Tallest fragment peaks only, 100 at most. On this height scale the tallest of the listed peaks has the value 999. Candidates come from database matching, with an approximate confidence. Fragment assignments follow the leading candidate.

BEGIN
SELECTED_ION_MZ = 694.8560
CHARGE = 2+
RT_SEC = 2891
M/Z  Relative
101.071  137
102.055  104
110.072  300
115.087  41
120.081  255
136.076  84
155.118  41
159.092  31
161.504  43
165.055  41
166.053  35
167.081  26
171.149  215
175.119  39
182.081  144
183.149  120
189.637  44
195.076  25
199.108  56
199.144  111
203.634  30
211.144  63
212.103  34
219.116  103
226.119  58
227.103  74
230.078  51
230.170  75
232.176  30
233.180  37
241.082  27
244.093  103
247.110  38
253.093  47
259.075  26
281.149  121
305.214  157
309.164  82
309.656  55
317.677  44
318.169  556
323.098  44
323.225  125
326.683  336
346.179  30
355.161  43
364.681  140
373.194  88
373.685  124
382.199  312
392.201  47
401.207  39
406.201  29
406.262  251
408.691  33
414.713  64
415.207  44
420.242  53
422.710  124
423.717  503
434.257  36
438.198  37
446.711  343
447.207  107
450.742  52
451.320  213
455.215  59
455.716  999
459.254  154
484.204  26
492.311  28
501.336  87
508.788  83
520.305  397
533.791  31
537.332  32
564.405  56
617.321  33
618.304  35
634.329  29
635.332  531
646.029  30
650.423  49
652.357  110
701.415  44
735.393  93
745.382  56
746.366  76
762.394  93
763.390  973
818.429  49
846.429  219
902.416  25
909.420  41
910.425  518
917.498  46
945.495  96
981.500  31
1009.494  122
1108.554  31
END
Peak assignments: 182.081 -> y1 +Y; 281.149 -> y2 +V; 406.262 -> b1 +(tmtpro)-T; 520.305 -> b2 +N; 635.332 -> b3 +D; 763.390 -> b4 +Q; 910.425 -> b5 +M(ox); 1009.494 -> b6 +V; 1108.554 -> b7 +V; 617.321 -> b3-18; 618.304 -> b3-17; 745.382 -> b4-18; 746.366 -> b4-17; 846.429 -> b5-64; 945.495 -> b6-64; 492.311 -> a2; 735.393 -> a4; 981.500 -> a6; 346.179 -> internal-M(ox)VV; 101.071 -> Imm-Q; 136.076 -> Imm-Y; 305.214 -> cleaved tag
Best hit: (tmtpro)-TNDQM(ox)VVVY
Conf.: firm
PTMs: a TMTpro tag on the N-terminus and oxidation on M5
Calculated mass: 1387.6978 Da
Error: -0.3 ppm
Matched intensity: 34%
Bond coverage: 8 of 8
Protein: 26S proteasome non-ATPase regulatory subunit 7 (PSMD7, P51665)
Protein positions: 253-261
Organism: Homo sapiens
Precursor neutral mass: 1387.697 Da
Cleavage: one end was not made by the enzyme
Order taken from the database: none

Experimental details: The sample analysed here came from Homo sapiens. Digested with trypsin. Measured on Q Exactive (HCD).